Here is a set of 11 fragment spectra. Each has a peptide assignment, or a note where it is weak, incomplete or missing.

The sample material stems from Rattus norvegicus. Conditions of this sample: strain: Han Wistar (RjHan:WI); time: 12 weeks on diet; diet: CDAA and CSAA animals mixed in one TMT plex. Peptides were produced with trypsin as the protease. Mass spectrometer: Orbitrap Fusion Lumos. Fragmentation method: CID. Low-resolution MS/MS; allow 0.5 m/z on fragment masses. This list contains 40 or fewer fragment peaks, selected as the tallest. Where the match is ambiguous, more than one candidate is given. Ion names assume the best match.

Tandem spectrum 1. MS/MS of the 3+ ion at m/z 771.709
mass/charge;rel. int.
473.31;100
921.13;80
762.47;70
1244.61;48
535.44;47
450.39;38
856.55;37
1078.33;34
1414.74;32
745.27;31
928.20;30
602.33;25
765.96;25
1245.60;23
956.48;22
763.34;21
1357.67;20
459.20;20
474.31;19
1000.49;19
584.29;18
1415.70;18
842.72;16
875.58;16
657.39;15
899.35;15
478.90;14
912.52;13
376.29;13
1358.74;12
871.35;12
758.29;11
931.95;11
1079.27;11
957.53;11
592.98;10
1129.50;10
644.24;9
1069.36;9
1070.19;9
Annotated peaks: y(1) +K[TMT6plex] (376.29); y(2) +P (473.31); y(3) +E (602.33); y(4) +C[Carbamidomethyl] (762.47); y(5)++ +H (450.39); y(6) +G (956.48); y(6)++ (478.90); y(7)++ +L (535.44); y(8)++ +D (592.98); y(14)++ (928.20); b(2) +[TMT6plex]-NN[Deamidated] (459.20); b(4) +GQ (644.24); b(5) +N (758.29); b(6) +L (871.35); b(7) +E (1000.49); b(8) +E (1129.50); b(9) +D (1244.61); b(10) +L (1357.67); b(11) +G (1414.74); b(13)++ +HC[Carbamidomethyl] (856.55); b(14)++ +E (921.13); y(9)++ or y(15)+++ (657.39); y(13)++ or y(5) (899.35); prec-H2O+++ (765.96); y(2) iso1 (474.31); y(4) iso1 (763.34); y(6) iso1 (957.53); b(9) iso1 (1245.60); b(10) iso1 (1358.74); b(11) iso1 (1415.70)
Ranking:
1. [TMT6plex]-NN[Deamidated]GQNLEEDLGHC[Carbamidomethyl]EPK[TMT6plex] 85%
2. [TMT6plex]-N[Deamidated]NGQNLEEDLGHC[Carbamidomethyl]EPK[TMT6plex] 10%
Calculated monoisotopic mass: 2312.1109 Da
Intensity explained: 83%
From protein: GrpE protein homolog 1, mitochondrial (Grpel1, P97576)
Precursor neutral mass: 2312.105 Da

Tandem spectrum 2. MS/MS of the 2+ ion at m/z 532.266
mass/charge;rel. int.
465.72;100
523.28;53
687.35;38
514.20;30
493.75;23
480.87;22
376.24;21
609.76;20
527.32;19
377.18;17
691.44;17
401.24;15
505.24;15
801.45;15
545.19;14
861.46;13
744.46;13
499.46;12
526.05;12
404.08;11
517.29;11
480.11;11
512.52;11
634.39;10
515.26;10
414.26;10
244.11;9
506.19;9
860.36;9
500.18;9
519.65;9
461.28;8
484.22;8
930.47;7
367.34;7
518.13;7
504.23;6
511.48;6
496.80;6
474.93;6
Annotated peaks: y(4) (377.18); b(2) +[TMT6plex]-LA (414.26); b(3) +L (527.32); b(4) +C[Carbamidomethyl] (687.35); b(5) +G (744.46); b(6) +G (801.45); b(7) +E (930.47); a(3) (499.46); prec-H2O++ (523.28)
Ranking:
1. [TMT6plex]-LALC[Carbamidomethyl]GGED 99%
Calculated monoisotopic mass: 1062.5219 Da
Intensity explained: 28%
Precursor neutral mass: 1062.517 Da

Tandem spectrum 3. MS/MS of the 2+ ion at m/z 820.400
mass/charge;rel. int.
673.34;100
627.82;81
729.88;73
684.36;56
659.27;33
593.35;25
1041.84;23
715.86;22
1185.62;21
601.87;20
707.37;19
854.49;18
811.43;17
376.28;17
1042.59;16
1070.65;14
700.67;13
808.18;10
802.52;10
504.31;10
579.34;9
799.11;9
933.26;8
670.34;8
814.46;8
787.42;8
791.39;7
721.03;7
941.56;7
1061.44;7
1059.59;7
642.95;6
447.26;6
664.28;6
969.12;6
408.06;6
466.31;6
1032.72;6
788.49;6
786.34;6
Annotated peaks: y(6) (786.34); y(7) +F (933.26); y(8) +Q (1061.44); b(2) +[TMT6plex]-VH (466.31); b(3) +L (579.34); b(4) +Q (707.37); b(5) +F (854.49); b(6) +S (941.56); b(7) +E (1070.65); b(8) +D (1185.62); b(8)++ (593.35); b(9)++ +C[Carbamidomethyl] (673.34); b(10)++ +L (729.88); a(7) (1042.59); prec-H2O++ (811.43)
Ranking:
1. [TMT6plex]-VHLQFSEDC[Carbamidomethyl]LY 99%
Calculated monoisotopic mass: 1638.7915 Da
Intensity explained: 47%
Precursor neutral mass: 1638.785 Da

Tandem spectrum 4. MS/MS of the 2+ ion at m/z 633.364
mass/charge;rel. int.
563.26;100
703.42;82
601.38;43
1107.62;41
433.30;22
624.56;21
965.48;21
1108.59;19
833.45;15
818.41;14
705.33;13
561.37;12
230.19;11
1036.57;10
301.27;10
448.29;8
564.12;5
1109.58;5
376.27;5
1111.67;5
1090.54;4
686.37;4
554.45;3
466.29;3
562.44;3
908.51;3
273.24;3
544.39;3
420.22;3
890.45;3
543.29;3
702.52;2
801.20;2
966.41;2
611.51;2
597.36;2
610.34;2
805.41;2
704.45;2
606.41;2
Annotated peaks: y(1) +K[TMT6plex] (376.27); y(2) +G (433.30); y(3) +Q (561.37); y(5) +AA (703.42); y(6) +D (818.41); y(7) +F (965.48); b(1) +[TMT6plex]-A (301.27); b(2) +F (448.29); b(3) +D (563.26); b(5) +AA (705.33); b(6) +Q (833.45); b(7) +G (890.45); y(3)-H2O (543.29); y(3)-NH3 (544.39); y(5)-NH3 (686.37); a(1) (273.24); a(2) (420.22); prec-H2O++ (624.56); y(3) iso1 (562.44); b(3) iso1 (564.12); y(5) iso1 (704.45); y(7) iso1 (966.41)
Ranking:
1. [TMT6plex]-AFDAAQGK[TMT6plex] 99%
Calculated monoisotopic mass: 1264.7181 Da
Intensity explained: 69%
From protein: Protein AMBP (Ambp, Q64240)
Precursor neutral mass: 1264.713 Da

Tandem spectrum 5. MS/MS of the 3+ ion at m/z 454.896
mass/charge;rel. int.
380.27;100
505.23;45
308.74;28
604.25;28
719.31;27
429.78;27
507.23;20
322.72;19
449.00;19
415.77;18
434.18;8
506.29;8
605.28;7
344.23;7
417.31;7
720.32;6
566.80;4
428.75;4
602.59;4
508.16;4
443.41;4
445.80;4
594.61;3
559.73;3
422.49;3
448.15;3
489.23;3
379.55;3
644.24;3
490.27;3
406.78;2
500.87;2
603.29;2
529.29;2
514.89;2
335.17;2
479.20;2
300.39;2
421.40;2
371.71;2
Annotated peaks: y(2) +C[Carbamidomethyl]R (335.17); y(3) +I (448.15); y(4) +G (505.23); y(5) +V (604.25); y(6) +D (719.31); y(7)++ +H (428.75); b(1) +[TMT6plex]-N (344.23); b(2) +Y (507.23); b(3) +H (644.24); b(3)++ (322.72); b(4)++ +D (380.27); b(5)++ +V (429.78); b(7)++ +GI (514.89); b(2)-H2O (489.23); a(2) (479.20); y(4) iso1 (506.29); b(2) iso1 (508.16); y(5) iso1 (605.28); y(6) iso1 (720.32)
Ranking:
1. [TMT6plex]-NYHDVGIC[Carbamidomethyl]R 99%
Calculated monoisotopic mass: 1361.6713 Da
Intensity explained: 71%
Precursor neutral mass: 1361.666 Da

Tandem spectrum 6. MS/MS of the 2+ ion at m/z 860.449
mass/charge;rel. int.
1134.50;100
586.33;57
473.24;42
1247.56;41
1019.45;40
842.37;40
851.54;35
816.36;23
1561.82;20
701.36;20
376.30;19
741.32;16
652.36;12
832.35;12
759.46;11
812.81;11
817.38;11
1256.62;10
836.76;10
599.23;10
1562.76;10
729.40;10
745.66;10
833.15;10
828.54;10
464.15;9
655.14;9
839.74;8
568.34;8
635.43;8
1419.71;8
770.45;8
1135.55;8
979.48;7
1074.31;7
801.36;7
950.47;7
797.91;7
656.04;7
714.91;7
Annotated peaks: y(1) +K[TMT6plex] (376.30); y(2) +P (473.24); y(3) +L (586.33); y(4) +D (701.36); y(5) +D (816.36); y(6) +Y (979.48); y(8) +YN (1256.62); y(9) +Y (1419.71); b(2) +[TMT6plex]-AY (464.15); b(4) +YN (741.32); b(6) +YD (1019.45); b(7) +D (1134.50); b(8) +L (1247.56); y(3)-H2O (568.34); a(3) (599.23); prec-H2O++ (851.54); y(5) iso1 (817.38); b(7) iso1 (1135.55)
Ranking:
1. [TMT6plex]-AYYNYDDLPK[TMT6plex] 99%
Calculated monoisotopic mass: 1718.8921 Da
Intensity explained: 66%
Precursor neutral mass: 1718.883 Da

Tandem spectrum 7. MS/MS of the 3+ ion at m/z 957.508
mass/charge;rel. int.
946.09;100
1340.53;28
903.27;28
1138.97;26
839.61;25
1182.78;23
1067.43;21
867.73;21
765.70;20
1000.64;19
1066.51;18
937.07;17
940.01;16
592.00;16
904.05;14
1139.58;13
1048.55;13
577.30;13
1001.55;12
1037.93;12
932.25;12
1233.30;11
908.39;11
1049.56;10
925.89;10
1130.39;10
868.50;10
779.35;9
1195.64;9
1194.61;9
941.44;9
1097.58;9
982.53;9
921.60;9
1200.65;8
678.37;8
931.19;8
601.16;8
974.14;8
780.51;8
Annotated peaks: y(5) (577.30); y(6) +T (678.37); y(7) +T (779.35); y(8) +E (908.39); y(10) +GT (1066.51); y(12) +GA (1194.61); b(7) (1000.64); b(9) +TV (1200.65); b(9)++ (601.16); b(12)++ +TDL (765.70); b(14)++ +FG (867.73); b(15)++ +A (903.27); y(10)-H2O (1048.55); b(7) iso1 (1001.55); y(10)-H2O iso1 (1049.56)
Ranking:
1. [TMT6plex]-TLENLSITVTDLFGAGTETTSTTLR 90%
Calculated monoisotopic mass: 2869.5123 Da
Intensity explained: 33%
Precursor neutral mass: 2869.502 Da

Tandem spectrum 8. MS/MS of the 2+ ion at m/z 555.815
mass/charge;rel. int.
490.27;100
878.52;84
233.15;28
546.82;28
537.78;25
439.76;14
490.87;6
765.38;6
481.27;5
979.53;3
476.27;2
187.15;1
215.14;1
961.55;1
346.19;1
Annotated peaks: y(2) +TL (233.15); y(3) +I (346.19); b(5) (765.38); b(6) +I (878.52); b(7) +T (979.53); y(2)-H2O (215.14); b(7)-H2O (961.55); prec-H2O++ (546.82)
Ranking:
1. [TMT6plex]-FTTDAITL 90%
Calculated monoisotopic mass: 1109.6171 Da
Intensity explained: 50%
From protein: Proteasome subunit beta type-9 (Psmb9, P28077)
Precursor neutral mass: 1109.615 Da

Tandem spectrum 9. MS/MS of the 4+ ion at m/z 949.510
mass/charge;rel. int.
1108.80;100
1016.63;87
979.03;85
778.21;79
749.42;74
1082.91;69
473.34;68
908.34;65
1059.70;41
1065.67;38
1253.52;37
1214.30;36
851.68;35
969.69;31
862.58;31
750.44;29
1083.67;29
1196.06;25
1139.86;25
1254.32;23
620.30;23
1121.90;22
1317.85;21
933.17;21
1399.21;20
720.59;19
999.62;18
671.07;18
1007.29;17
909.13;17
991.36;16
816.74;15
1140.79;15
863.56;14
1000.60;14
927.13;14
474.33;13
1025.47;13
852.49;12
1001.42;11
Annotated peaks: y(2) +PK[TMT6plex] (473.34); y(4) +FE (749.42); y(5) +I (862.58); y(6) +H (999.62); y(11)++ (816.74); y(14)++ +AYD (991.36); b(4) (620.30); b(8)++ (671.07); b(9)++ +V (720.59); b(10)++ +D (778.21); b(11)++ +F (851.68); b(12)++ +L (908.34); b(14)++ +AY (1025.47); b(15)++ +D (1082.91); b(17)++ +IL (1196.06); b(18)++ +D (1253.52); b(20)++ +QY (1399.21); y(2) iso1 (474.33); y(4) iso1 (750.44); y(5) iso1 (863.56); y(6) iso1 (1000.60)
Ranking:
1. [TMT6plex]-FAGDK[TMT6plex]VTYVDFLAYDILDQYHIFEPK[TMT6plex] 99%
Calculated monoisotopic mass: 3794.0216 Da
Intensity explained: 52%
Precursor neutral mass: 3794.011 Da

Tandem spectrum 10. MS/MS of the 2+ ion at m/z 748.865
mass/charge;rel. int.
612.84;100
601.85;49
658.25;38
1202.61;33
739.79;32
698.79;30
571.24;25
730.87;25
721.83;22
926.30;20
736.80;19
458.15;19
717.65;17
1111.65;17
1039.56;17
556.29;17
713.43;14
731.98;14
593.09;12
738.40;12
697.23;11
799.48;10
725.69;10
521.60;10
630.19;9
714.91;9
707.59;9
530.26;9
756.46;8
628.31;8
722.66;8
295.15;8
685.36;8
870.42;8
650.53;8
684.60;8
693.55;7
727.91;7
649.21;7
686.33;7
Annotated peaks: y(2) +LY (295.15); y(9) (926.30); y(10) +L (1039.56); b(2) +[TMT6plex]-EV (458.15); b(3) +L (571.24); b(4) +G (628.31); b(5) +G (685.36); b(6) +A (756.46); b(7) +N (870.42); b(10) +DGC[Carbamidomethyl] (1202.61); b(6)-H2O (738.40); prec-H2O++ (739.79)
Ranking:
1. [TMT6plex]-EVLGGANDGC[Carbamidomethyl]LY 99%
Calculated monoisotopic mass: 1495.7180 Da
Intensity explained: 28%
From protein: DDB1- and CUL4-associated factor 11 (Dcaf11, Q5M9G8)
Precursor neutral mass: 1495.715 Da

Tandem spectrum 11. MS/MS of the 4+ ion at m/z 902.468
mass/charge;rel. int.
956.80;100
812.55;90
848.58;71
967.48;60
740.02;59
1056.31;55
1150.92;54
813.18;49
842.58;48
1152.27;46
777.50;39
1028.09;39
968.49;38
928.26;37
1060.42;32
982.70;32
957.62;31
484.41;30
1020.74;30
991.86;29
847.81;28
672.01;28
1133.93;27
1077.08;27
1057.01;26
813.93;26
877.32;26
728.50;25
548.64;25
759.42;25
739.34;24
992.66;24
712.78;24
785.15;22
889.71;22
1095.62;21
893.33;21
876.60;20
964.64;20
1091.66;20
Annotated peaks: y(6) (967.48); y(6)++ (484.41); y(12)++ (813.93); y(16)++ (956.80); y(18)++ +AA (1028.09); y(19)++ +G (1056.31); b(8) (982.70); b(9) +I (1095.62); b(16)++ (847.81); b(17)++ +G (876.60); b(8)-H2O (964.64); y(6) iso1 (968.49)
Ranking:
1. [TMT6plex]-SNPAIQAAIDLTAGAAGGTAC[Carbamidomethyl]VLTGQ[Deamidated]PFDTMK[TMT6plex] 40%
2. [TMT6plex]-SNPAIQAAIDLTAGAAGGTAC[Carbamidomethyl]VLTGQPFDTMK[TMT6plex] selected as M+1 25%
3. [TMT6plex]-SN[Deamidated]PAIQAAIDLTAGAAGGTAC[Carbamidomethyl]VLTGQPFDTMK[TMT6plex] 10%
4. anything else 25%
Precursor neutral mass: 3605.843 Da